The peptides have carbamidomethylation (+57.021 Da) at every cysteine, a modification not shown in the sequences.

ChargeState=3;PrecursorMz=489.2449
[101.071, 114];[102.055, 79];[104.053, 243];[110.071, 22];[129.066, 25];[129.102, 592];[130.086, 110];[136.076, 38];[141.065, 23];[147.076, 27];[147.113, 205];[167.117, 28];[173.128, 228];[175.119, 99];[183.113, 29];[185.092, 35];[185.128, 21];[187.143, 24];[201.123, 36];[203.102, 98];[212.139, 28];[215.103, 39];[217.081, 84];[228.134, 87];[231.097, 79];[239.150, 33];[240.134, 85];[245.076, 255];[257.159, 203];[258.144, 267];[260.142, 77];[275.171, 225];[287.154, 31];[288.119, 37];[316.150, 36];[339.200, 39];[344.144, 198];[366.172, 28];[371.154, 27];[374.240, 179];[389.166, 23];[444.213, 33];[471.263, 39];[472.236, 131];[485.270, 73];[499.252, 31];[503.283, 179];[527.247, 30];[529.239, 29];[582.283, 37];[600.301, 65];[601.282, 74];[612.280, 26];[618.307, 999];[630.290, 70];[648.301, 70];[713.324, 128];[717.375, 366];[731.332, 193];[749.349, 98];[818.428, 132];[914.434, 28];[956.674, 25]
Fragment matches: 147.113 = y1 +K, 275.171 = y2 +Q, 374.240 = y3 +V, 503.283 = y4 +E, 618.307 = y5 +D, 717.375 = y6 +V, 818.428 = y7 +T, 260.142 = b2 +MK, 648.301 = b6, 749.349 = b7 +T, 129.102 = y1-H2O, 130.086 = y1-NH3, 257.159 = y2-H2O, 258.144 = y2-NH3, 485.270 = y4-H2O, 600.301 = y5-H2O, 601.282 = y5-NH3, 529.239 = b5-H2O, 630.290 = b6-H2O, 731.332 = b7-H2O, 366.172 = b7-H2O^2+, 173.128 = int. TV-CO, 183.113 = int. TV-H2O, 185.092 = int. TT-H2O, 201.123 = int. TV, 203.102 = int. TT, 215.103 = int. VD, 217.081 = int. DE-CO, 228.134 = int. VQ, 231.097 = int. TE, 245.076 = int. DE, 288.119 = int. TEG, 316.150 = int. TVD, 344.144 = int. VDE, 389.166 = int. TEGT, 101.071 = immonium Q, 102.055 = immonium E, 104.053 = immonium M
Candidates, best first: {"MKTEGTTVDEVQK": 0.99}
Modified residues: none; Elemental formula: C60H104N16O24S; Calculated mass: 1464.7130 Da; Matched intensity: 85%; Backbone bonds with an ion: 8 of 12; Order not shown by the fragments: M1-K2, T3-T6

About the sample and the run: For digestion, trypsin was used. The instrument in this experiment was Q Exactive Plus.